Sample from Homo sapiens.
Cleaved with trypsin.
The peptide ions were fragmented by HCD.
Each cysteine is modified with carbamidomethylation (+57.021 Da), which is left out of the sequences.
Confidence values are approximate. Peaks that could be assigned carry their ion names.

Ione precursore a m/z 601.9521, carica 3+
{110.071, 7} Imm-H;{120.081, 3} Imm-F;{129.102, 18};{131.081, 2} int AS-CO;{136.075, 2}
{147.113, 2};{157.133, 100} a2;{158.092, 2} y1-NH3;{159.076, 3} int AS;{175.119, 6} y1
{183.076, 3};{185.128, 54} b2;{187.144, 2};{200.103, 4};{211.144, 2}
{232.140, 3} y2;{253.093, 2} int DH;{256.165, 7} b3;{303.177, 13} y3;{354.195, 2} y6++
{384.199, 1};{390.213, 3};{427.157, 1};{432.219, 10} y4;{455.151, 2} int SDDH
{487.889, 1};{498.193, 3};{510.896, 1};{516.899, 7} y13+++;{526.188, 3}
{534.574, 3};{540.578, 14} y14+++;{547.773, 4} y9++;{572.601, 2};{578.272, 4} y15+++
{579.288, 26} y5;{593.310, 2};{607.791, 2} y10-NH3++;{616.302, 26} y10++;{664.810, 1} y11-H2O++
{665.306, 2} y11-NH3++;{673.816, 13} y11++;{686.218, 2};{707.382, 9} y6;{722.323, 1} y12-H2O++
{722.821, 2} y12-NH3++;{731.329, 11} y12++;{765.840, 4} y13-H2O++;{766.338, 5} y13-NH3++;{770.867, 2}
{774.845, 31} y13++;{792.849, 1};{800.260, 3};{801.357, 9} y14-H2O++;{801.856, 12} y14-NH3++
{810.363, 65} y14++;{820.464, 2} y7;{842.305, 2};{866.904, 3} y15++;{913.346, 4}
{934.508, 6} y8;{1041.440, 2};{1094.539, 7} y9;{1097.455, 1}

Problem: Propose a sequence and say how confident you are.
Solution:
  ALASDDHCNLKFEAGR, probability 99%